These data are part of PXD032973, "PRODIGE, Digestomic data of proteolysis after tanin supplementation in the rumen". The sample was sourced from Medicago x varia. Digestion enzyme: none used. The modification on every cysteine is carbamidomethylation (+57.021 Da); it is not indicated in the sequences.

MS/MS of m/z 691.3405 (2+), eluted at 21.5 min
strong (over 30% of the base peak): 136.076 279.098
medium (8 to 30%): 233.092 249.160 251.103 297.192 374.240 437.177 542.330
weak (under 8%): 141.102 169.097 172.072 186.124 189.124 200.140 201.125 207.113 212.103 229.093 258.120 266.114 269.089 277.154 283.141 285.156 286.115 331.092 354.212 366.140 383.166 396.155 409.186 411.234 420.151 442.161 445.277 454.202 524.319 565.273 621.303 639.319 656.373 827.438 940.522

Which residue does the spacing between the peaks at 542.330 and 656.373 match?
The observed gap, 114.043, agrees with the residue mass of asparagine (N), 114.043.

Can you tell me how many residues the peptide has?
It contains 13 residues.

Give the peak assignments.
imm(Y)	136.076
internal-PA-CO	141.102
internal-PA	169.097
internal-GN	172.072
internal-KG	186.124
y(2)	189.124
internal-AK	200.140
internal-NP	212.103
internal-NN	229.093
internal-YI-CO	249.160
a(2)	251.103
internal-YI	277.154
b(2)	279.098
internal-NPA	283.141
internal-IGN	285.156
internal-GNN	286.115
internal-PAK	297.192
internal-PAKG	354.212
y(4)	374.240
internal-GNNP	383.166
internal-NPAK	411.234
b(3)	442.161
y(5)	445.277
y(6)	542.330
y(7)	656.373
y(9)	827.438
y(10)	940.522

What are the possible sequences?
YDYIGNNPAKGGL (confident, 99%)

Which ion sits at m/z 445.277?
m/z 445.277 = y(5); the last 5 residues (AKGGL), charge 1+.

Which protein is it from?
Photosystem II CP47 reaction center protein (psbB, A0A109RTM3, Medicago sativa), residues 312 to 324; it is shared, with other genes numbering 1.